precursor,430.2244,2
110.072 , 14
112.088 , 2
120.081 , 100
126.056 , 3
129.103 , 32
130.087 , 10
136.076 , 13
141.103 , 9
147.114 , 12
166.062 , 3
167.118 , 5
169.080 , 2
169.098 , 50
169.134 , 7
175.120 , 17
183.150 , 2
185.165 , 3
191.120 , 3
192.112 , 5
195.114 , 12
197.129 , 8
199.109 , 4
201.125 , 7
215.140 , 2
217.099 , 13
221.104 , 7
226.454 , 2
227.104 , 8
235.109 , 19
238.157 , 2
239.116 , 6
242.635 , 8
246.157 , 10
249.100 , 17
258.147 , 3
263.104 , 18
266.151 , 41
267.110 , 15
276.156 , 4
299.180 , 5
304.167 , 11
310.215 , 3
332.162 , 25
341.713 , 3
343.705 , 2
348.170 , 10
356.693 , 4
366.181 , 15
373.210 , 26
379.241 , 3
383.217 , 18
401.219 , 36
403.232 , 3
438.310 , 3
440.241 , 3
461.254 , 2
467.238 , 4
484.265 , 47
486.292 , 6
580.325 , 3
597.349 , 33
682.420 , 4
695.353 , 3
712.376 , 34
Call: FDITHAR
Posterior probability: 99%
Next best: none in contention
Mods: none; Precursor error: -0.6 ppm; Intensity explained: 45%
Matched peaks: immonium H (110.072) | immonium R-NH3 (112.088) | immonium F (120.081) | y(1) (175.120) | int. IT-H2O (197.129) | int. IT (215.140) | int. TH-H2O (221.104) | a(2) (235.109) | int. TH (239.116) | y(4) 2+ (242.635) | y(2) (246.157) | b(2) (263.104) | y(5) 2+ (299.180) | y(6) 2+ (356.693) | y(3) (383.217) | y(4)-NH3 (467.238) | y(4) (484.265) | y(5)-NH3 (580.325) | y(5) (597.349) | y(6)-NH3 (695.353) | y(6) (712.376)

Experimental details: Cleavage enzyme: trypsin. Fragmented using HCD.